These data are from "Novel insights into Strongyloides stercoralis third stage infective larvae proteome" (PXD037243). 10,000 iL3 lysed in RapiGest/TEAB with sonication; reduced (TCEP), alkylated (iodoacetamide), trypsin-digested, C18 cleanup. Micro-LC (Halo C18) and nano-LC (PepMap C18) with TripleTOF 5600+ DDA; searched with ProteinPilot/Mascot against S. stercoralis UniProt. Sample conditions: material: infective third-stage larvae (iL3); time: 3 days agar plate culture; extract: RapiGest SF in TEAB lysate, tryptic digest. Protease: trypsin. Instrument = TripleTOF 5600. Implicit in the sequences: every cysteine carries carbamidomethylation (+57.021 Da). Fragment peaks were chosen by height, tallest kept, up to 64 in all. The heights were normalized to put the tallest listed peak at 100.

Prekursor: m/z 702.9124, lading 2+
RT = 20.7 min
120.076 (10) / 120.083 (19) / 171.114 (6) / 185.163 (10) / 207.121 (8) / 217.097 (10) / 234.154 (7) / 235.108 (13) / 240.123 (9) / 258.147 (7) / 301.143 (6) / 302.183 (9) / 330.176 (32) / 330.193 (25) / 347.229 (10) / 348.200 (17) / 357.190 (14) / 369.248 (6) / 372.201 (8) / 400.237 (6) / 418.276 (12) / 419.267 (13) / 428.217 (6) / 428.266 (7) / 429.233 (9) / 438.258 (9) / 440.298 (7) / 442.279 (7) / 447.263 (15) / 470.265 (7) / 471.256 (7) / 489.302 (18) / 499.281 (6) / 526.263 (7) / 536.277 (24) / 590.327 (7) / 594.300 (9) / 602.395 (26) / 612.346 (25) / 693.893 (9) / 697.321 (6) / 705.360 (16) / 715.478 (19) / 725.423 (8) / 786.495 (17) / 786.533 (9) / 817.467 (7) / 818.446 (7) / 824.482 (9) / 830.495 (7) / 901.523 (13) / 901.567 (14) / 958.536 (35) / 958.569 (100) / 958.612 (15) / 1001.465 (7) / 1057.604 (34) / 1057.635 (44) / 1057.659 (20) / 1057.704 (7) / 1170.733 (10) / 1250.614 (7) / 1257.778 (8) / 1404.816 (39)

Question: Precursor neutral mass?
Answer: Taking the proton mass 1.00728 off the m/z and then multiplying by 2 gives 1403.810 Da.

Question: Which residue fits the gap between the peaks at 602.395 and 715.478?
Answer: gap=113.083; residue=leucine or isoleucine (L/I); residue mass=113.084

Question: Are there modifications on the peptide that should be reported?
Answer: No, nothing to report.

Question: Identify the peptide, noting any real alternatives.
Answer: FSIVGDAIIAAISK
Certainty: 0.99

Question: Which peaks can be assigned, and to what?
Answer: imm. F at 120.083 | b2-H2O+ at 217.097 | b2+ at 235.108 | b3-H2O+ at 330.176 | y3+ at 347.229 | internal AIIA at 369.248 | a4+ at 419.267 | b4+ at 447.263 | y5+ at 489.302 | y6+ at 602.395 | precursor-H2O++ at 693.893 | y7+ at 715.478 | y8+ at 786.495 | y9+ at 901.523 | y10+ at 958.569 | y11+ at 1057.635 | precursor+ at 1404.816

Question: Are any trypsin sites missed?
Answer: None present.

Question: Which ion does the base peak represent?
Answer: For m/z 958.569, the assignment is y10+: the last 10 residues (GDAIIAAISK), charge 1+.